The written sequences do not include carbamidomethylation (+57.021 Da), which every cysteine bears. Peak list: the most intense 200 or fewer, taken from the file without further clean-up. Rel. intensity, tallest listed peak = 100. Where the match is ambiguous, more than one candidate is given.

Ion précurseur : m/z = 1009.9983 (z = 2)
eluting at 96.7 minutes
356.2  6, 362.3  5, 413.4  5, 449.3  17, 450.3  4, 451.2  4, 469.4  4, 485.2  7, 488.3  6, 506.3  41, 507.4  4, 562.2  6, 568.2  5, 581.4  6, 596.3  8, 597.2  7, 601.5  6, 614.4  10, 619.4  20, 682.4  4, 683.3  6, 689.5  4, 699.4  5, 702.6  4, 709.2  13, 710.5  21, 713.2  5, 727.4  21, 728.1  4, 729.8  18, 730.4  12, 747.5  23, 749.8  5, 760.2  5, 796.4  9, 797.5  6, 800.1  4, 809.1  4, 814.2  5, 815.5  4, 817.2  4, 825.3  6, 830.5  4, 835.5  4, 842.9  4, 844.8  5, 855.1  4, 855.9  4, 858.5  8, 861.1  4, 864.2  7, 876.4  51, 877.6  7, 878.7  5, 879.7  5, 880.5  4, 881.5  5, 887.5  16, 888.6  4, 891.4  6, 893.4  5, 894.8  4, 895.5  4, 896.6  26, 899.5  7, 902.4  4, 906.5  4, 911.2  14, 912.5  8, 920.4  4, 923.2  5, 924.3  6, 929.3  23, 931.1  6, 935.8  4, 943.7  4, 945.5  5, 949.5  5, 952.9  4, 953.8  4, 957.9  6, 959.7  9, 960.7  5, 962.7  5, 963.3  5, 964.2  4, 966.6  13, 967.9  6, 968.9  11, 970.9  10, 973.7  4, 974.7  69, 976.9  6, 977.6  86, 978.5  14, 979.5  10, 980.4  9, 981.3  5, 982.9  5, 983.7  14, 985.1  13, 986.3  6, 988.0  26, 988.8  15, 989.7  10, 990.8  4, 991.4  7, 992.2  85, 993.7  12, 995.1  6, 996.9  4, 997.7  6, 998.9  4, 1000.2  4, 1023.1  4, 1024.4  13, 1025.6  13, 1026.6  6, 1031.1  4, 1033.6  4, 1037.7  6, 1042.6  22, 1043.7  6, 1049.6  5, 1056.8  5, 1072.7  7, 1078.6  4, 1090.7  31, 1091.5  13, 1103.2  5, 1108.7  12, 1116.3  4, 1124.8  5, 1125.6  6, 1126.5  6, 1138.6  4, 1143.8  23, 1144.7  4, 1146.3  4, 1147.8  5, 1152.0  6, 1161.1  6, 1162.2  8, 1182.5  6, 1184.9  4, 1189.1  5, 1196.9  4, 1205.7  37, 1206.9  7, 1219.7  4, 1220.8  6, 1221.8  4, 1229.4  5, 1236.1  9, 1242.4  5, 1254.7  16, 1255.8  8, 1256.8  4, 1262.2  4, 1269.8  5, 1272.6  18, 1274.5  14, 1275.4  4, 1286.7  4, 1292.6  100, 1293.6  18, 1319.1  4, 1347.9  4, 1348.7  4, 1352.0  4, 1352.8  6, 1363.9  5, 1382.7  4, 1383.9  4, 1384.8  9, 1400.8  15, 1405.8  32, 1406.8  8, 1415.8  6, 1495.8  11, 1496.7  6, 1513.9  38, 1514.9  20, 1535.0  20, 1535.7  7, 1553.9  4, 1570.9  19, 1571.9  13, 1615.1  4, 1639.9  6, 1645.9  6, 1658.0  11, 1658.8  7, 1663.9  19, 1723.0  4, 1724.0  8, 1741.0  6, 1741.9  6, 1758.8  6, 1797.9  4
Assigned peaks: nothing assigned
Assignment: unknown
Observed mass: 2017.982 Da

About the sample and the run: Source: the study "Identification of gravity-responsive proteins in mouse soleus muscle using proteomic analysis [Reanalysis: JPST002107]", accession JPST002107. The biological material was derived from Mus musculus. Soleus muscle proteins, apparently split into soluble and insoluble fractions, tryptic digestion, LC-MS/MS data-dependent acquisition on LTQ Orbitrap Elite; Mascot search against UniProt, 1% FDR; label-free quantification in Progenesis. Digestion protease: trypsin. The mass spectrometer used for acquisition was LTQ Orbitrap Elite. Expect fragment mass errors of up to 0.5 m/z.